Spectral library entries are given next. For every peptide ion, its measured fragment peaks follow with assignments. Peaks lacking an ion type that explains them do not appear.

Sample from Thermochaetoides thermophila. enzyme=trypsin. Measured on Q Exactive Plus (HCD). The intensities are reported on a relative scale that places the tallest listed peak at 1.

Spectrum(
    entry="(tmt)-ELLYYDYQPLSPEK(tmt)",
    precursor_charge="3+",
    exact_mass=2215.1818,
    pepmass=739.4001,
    mzs=np.array([101.070,136.075,183.149,201.122,211.143,230.169,251.102,279.096,292.128,298.175,301.688,336.198,345.204,359.212,376.274,393.232,407.156,442.159,444.301,450.272,472.296,505.321,584.362,585.379,602.369,689.401,720.449,748.442,802.482,881.529,899.538,911.506,1010.570,1026.532,1161.596,1189.594,1289.656,1317.651]),
    intensities=np.array([0.026,0.648,0.161,0.029,0.128,0.156,0.126,0.158,0.074,0.130,0.123,0.039,0.051,0.073,0.207,0.038,0.022,0.070,0.026,0.059,0.113,0.093,0.022,0.393,0.763,0.561,0.032,0.521,0.124,0.030,0.693,0.172,0.027,1.000,0.038,0.187,0.036,0.252]),
    ann=["imm(Q)","imm(Y)","int. PL-CO","int. LS","int. PL","whole tag","int. YD-CO","int. YD","int. YQ","int. PLS","y3(2+)","y4-H2O(2+)","y4(2+)","b1","y1","y5-NH3(2+)","int. DYQ","int. YYD","a2","y6(2+)","b2","y2","y3-H2O","b3","y3","y4","a4","b4","y5","y6-H2O","y6","b5","y7-NH3","b6","a7","b7","a8","b8"]
)
Confidence in the match: 99%

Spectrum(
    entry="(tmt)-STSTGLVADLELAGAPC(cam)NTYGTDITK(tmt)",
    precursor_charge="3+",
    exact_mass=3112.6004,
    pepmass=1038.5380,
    mzs=np.array([136.075,171.112,185.127,201.123,229.118,230.095,230.169,242.149,243.133,258.090,275.080,286.139,300.154,358.160,372.132,376.275,399.224,418.249,429.196,473.181,477.322,505.281,590.405,606.329,636.242,663.350,705.433,740.870,741.362,748.442,749.873,776.434,785.393,806.481,845.489,847.506,863.502,875.502,946.539,1026.563,1061.565,1109.597,1127.611,1174.650,1223.644,1224.630,1241.654,1275.693,1285.681,1303.691,1401.682,1416.775,1480.729,1481.719,1487.814,1498.737,1544.830,1569.780,1615.868,1626.800,1697.840]),
    intensities=np.array([0.022,0.022,0.021,0.057,0.083,0.050,0.112,0.046,0.119,0.156,0.024,0.165,0.046,0.086,0.115,0.183,0.022,0.026,0.109,0.110,0.257,0.049,0.278,0.088,0.031,0.195,0.189,0.080,0.114,0.044,0.284,0.909,0.032,0.146,0.057,0.033,0.611,0.569,0.392,0.328,1.000,0.034,0.165,0.164,0.021,0.040,0.150,0.040,0.039,0.427,0.057,0.134,0.060,0.089,0.123,0.774,0.098,0.028,0.120,0.105,0.030]),
    ann=["imm(Y)","int. GL","int. LA","int. DL-CO","int. DL","int. PC(cam)-CO","whole tag","int. LAG","int. LE","int. PC(cam)","int. C(cam)N","int. VAD","int. ADL","int. DLE","int. PC(cam)N","y1","int. LVAD","b2","int. ADLE","int. PC(cam)NT","y2","b3","y3","b4","int. PC(cam)NTY","b5","y4","y11-H2O(2+)","y11-NH3(2+)","a6","y11(2+)","b6","y12(2+)","y5","y6-H2O","a7","y6","b7","b8","y7","b9","y8-H2O","y8","b10","y9-H2O","y9-NH3","y9","a11","b11-H2O","b11","y10","b12","y11-H2O","y11-NH3","b13","y11","b14","y12","b15","y13","y14"]
)
Confidence in the match: 99%

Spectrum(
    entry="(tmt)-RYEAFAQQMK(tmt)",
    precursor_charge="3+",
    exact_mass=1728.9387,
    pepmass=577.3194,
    mzs=np.array([101.071,104.053,120.081,136.075,200.103,230.170,339.692,375.210,376.275,386.272,448.744,484.262,507.315,532.307,548.292,571.310,571.644,612.321,617.360,618.348,635.374,661.349,677.839,732.387,746.408,749.413,763.433,817.444,834.471,868.486,879.456,896.482,939.526,950.492,967.519,1052.576,1067.589,1095.577,1223.644]),
    intensities=np.array([0.085,0.044,0.226,0.084,0.062,0.325,0.212,0.105,0.868,0.035,0.333,0.352,0.928,0.044,0.581,0.078,1.000,0.409,0.060,0.257,0.763,0.107,0.073,0.327,0.355,0.156,0.268,0.058,0.175,0.121,0.192,0.228,0.165,0.112,0.288,0.054,0.058,0.186,0.038]),
    ann=["imm(Q)","imm(M)","imm(F)","imm(Y)","int. AQ","whole tag","b3(2+)","b4(2+)","y1","b1","b5(2+)","b6(2+)","y2","b2-NH3","b7(2+)","precursor-H2O(3+)","precursor-NH3(3+)","b8(2+)","y3-H2O","y3-NH3","y3","b3-NH3","b9(2+)","b4-NH3","y4-NH3","b4","y4","y5-NH3","y5","a5","b5-NH3","b5","a6","b6-NH3","b6","y7","a7","b7","b8"]
)
Confidence in the match: 99%

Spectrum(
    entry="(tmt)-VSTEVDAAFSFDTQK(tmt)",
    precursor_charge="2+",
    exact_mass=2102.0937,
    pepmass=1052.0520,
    mzs=np.array([120.080,230.170,301.242,329.238,376.274,416.270,504.333,517.316,605.381,646.359,745.428,842.452,860.455,931.498,954.508,1002.541,1083.567,1084.562,1101.576,1149.592,1172.611,1225.633,1236.615,1243.648,1358.669,1457.756,1498.739,1568.768,1774.860]),
    intensities=np.array([0.069,1.000,0.101,0.175,0.458,0.051,0.043,0.073,0.246,0.233,0.110,0.048,0.342,0.067,0.103,0.147,0.042,0.047,0.092,0.104,0.076,0.046,0.044,0.181,0.096,0.041,0.086,0.038,0.045]),
    ann=["imm(F)","whole tag","a1","b1","y1","b2","y2","b3","y3","b4","b5","b6-H2O","b6","b7","y6","b8","y7-H2O","y7-NH3","y7","b9","y8","y9-H2O","b10","y9","y10","y11","b12","y12-H2O","y14"]
)
Confidence in the match: 99%